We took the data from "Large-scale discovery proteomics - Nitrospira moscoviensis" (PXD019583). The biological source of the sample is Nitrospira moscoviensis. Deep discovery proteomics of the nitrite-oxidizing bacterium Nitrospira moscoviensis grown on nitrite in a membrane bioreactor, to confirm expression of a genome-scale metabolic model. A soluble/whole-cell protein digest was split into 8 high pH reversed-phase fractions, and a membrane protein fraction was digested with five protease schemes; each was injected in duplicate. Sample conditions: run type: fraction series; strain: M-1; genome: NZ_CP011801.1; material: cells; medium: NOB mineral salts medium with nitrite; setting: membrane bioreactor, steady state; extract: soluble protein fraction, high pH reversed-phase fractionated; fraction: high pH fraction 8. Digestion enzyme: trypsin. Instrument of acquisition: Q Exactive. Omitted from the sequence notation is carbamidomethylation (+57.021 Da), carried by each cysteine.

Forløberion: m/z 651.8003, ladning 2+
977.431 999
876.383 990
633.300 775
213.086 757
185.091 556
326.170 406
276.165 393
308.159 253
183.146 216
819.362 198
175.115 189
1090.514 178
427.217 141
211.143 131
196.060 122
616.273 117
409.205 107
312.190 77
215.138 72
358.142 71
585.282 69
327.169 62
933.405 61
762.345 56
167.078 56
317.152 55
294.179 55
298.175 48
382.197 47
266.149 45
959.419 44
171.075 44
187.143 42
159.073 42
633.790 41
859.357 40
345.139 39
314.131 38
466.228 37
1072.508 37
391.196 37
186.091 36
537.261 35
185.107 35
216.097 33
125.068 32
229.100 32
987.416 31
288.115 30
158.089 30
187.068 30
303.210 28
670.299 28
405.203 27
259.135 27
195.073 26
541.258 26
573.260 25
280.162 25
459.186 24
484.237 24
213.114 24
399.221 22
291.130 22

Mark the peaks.
175.115 y1+ +R, 276.165 y2+ +T, 405.203 y3+ +E, 633.300 y5+ +PM, 762.345 y6+ +E, 819.362 y7+ +G, 876.383 y8+ +G, 977.431 y9+ +T, 1090.514 y10+ +L, 213.086 b2+ +DP, 326.170 b3+ +L, 427.217 b4+ +T, 484.237 b5+ +G, 541.258 b6+ +G, 670.299 b7+ +E, 158.089 y1-NH3+, 259.135 y2-NH3+, 616.273 y5-NH3+, 859.357 y8-NH3+, 959.419 y9-H2O+, 1072.508 y10-H2O+, 585.282 y11-H2O++, 195.073 b2-H2O+, 308.159 b3-H2O+, 409.205 b4-H2O+, 466.228 b5-H2O+, 185.091 a2+, 298.175 a3+, 399.221 a4+, 187.143 internal-LT-CO, 211.143 internal-PL, 215.138 internal-LT, 216.097 internal-TGG, 229.100 internal-PM, 294.179 internal-PLT-H2O, 312.190 internal-PLT, 345.139 internal-TGGE, 358.142 internal-EPM, 459.186 internal-PMET

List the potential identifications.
{"DPLTGGEPMETR": "99%"}

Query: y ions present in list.
y1, y2, y3, y5, y6, y7, y8, y9 and y10.

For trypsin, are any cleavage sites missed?
No, none.

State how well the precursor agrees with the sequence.
Error in ppm: -4.7 (calculated m/z 651.8034).

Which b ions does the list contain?
b2, b3, b4, b5, b6 and b7.